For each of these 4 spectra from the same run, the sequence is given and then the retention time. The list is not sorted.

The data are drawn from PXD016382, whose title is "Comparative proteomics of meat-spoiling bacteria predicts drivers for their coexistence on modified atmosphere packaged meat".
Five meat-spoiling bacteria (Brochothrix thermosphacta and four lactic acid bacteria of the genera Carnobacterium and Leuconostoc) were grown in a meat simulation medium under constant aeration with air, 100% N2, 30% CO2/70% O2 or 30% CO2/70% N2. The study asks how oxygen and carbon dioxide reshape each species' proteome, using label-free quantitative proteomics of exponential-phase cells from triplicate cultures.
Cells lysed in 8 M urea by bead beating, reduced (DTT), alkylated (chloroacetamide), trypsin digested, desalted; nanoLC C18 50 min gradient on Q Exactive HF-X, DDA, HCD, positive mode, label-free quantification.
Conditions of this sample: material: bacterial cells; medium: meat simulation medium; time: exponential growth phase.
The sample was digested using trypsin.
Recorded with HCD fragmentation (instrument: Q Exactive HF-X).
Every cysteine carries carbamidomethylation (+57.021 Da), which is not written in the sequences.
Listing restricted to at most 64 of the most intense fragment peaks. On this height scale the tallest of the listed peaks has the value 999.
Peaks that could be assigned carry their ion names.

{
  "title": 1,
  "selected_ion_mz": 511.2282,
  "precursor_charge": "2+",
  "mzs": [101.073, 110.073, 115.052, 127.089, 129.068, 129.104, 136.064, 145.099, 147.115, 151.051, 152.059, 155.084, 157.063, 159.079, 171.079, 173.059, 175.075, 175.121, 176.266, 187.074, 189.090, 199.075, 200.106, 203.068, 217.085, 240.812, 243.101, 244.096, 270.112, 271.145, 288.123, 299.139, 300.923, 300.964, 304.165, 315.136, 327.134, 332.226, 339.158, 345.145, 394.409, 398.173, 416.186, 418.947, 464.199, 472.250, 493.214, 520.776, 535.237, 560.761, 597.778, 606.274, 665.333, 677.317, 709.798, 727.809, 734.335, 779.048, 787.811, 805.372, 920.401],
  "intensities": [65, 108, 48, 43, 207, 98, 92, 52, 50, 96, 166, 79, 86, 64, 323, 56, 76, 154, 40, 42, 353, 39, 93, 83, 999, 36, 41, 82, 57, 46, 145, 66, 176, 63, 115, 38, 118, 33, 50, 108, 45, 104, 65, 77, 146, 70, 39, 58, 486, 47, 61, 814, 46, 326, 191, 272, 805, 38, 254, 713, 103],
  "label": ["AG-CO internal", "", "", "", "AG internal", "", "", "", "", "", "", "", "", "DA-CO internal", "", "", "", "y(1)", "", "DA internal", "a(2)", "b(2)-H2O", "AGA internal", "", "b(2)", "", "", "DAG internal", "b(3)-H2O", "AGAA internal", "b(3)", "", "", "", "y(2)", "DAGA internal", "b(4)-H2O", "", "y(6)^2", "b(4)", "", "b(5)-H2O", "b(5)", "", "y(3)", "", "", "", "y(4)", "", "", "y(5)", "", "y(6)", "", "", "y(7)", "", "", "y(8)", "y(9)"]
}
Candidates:
  TDAGAAACER (0.99)
Recorded at 22.9 min

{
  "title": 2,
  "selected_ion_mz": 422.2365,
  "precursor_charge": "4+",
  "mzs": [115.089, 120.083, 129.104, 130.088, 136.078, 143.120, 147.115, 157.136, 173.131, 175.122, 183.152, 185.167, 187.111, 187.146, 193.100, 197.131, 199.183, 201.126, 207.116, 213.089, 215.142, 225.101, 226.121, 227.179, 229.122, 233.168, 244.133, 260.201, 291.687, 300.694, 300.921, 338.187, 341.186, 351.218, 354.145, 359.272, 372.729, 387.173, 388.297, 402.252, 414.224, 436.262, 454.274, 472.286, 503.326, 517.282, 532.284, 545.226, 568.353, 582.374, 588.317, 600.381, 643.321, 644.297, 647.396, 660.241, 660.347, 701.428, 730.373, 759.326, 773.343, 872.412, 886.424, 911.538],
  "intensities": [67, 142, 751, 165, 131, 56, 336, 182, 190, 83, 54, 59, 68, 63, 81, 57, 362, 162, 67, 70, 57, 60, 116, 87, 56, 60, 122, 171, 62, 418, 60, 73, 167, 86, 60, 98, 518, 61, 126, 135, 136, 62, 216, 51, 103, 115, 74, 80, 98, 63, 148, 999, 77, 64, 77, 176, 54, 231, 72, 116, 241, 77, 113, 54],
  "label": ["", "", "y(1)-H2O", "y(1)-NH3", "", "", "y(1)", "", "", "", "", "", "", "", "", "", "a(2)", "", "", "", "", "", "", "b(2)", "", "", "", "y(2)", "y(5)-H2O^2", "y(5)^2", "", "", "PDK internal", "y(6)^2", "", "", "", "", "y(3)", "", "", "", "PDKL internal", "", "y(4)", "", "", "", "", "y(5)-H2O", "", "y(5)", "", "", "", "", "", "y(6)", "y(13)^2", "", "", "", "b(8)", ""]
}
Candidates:
  ILDKEGN[+0.9840]DVTPDKLK (0.90)
Recorded at 34.4 min

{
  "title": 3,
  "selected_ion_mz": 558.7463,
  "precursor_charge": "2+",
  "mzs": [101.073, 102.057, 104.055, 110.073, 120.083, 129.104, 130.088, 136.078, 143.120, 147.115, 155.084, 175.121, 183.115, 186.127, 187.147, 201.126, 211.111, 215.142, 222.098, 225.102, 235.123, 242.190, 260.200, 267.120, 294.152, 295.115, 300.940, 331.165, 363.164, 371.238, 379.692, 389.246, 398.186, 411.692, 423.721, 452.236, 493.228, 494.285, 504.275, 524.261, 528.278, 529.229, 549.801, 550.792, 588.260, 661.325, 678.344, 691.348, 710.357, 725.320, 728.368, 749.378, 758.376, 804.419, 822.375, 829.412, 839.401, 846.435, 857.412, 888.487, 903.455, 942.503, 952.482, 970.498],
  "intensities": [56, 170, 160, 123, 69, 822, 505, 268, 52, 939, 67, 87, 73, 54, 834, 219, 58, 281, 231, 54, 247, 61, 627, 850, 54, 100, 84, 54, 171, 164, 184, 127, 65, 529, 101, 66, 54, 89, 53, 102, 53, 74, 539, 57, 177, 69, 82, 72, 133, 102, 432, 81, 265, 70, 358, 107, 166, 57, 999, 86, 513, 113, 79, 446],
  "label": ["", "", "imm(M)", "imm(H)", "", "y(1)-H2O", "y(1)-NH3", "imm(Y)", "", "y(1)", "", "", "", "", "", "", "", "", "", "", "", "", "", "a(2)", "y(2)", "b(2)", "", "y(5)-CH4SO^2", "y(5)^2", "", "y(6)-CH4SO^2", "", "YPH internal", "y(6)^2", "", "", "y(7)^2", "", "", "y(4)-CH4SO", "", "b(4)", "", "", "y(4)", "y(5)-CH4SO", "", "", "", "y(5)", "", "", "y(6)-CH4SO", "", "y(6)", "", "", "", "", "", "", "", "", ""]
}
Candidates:
  MYPHYMM[+15.9949]K (0.85)
  MYPHYM[+15.9949]MK (0.15)
The peaks do not settle the modification site.
Recorded at 30.6 min

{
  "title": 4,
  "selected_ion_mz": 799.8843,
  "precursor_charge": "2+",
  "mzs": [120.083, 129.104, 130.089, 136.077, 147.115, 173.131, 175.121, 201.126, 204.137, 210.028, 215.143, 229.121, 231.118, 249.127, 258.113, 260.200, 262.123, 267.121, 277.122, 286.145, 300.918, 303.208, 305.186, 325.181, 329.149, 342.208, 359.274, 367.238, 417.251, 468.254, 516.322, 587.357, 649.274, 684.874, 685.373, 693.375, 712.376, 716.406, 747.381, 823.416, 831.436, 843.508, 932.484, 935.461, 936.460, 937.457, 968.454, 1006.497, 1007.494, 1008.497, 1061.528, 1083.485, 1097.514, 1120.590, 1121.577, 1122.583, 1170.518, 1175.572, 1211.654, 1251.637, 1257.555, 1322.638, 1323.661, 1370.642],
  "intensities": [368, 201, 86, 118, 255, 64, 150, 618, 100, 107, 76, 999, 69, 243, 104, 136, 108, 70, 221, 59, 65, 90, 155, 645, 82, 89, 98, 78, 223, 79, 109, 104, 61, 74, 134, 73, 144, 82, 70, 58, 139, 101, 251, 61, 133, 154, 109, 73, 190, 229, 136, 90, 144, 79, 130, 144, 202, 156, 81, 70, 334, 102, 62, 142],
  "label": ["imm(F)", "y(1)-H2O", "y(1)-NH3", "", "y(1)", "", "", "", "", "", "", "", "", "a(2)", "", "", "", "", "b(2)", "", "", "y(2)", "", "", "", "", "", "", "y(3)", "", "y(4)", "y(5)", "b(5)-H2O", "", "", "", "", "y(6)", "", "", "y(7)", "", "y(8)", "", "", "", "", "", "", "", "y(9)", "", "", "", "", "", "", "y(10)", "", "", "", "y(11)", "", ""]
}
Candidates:
  EFFNETDEAVNK[+27.9949]K (0.90)
Recorded at 42.9 min